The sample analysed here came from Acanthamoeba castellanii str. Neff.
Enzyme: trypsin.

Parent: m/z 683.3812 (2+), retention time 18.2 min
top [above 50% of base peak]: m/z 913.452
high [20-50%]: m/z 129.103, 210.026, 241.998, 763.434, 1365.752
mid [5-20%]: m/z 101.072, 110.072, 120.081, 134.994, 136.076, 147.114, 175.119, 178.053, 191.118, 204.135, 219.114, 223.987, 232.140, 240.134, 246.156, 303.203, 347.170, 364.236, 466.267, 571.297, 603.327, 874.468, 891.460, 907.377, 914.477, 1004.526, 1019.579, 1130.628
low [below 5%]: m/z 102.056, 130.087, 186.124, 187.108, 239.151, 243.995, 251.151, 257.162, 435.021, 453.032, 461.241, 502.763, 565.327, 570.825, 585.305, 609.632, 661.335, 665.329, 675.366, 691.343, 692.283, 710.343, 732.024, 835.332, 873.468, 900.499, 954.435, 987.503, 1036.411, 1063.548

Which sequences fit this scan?
#1 AFQKQPTVYVGK | 0.99

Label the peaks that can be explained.
mz,ion
147.114,y1
204.135,y2
303.203,y3
466.267,y4
565.327,y5
763.434,y7
1019.579,y9
219.114,b2
347.170,b3
603.327,b5
900.499,b8
1063.548,b9
129.103,y1-H2O
130.087,y1-NH3
186.124,y2-H2O
187.108,y2-NH3
873.468,y8-H2O
874.468,y8-NH3
1130.628,y10-NH3
585.305,b5-H2O
191.118,a2
1365.752,precursor
461.241,internal-PTVY
101.072,immonium Q
120.081,immonium F
136.076,immonium Y

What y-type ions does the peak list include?
y1, y2, y3, y4, y5, y7 and y9.

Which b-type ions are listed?
b2, b3, b5, b8 and b9.

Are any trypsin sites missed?
1 (after K4).

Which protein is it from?
Ribosomal protein S17, putative (ACA1_292890, L8HL46), residues 9 to 20.